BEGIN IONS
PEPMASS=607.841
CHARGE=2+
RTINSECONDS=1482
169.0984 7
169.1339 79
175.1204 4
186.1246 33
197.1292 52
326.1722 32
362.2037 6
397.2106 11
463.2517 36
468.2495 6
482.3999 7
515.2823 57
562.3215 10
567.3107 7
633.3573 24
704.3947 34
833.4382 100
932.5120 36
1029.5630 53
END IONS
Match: GKPVEAAVTGSAK, almost certain, 99%
Elemental formula: C52H91N15O18; Calculated mass: 1213.6667 Da; Source protein: DUF4426 domain-containing protein (PA0388, Q9I6A7); Location: 67-79; Organism: Pseudomonas aeruginosa
Ions assigned: 169.0984 is b2-NH3, 169.1339 is PV-CO internal, 186.1246 is b2, 197.1292 is PV internal, 326.1722 is PVE internal, 362.2037 is y4, 397.2106 is PVEA internal, 463.2517 is y5, 468.2495 is PVEAA internal, 515.2823 is y11^2, 562.3215 is y6, 567.3107 is PVEAAV internal, 633.3573 is y7, 704.3947 is y8, 833.4382 is y9, 932.5120 is y10, 1029.5630 is y11

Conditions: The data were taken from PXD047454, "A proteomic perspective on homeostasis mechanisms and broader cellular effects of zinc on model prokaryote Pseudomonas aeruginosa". The sample comes from Pseudomonas aeruginosa PAO1. Sample conditions: material: cells; medium: M9 minimal medium; time: 16 h (mid-log phase). Proteins were proteolysed with trypsin. The measurements were made on Q Exactive.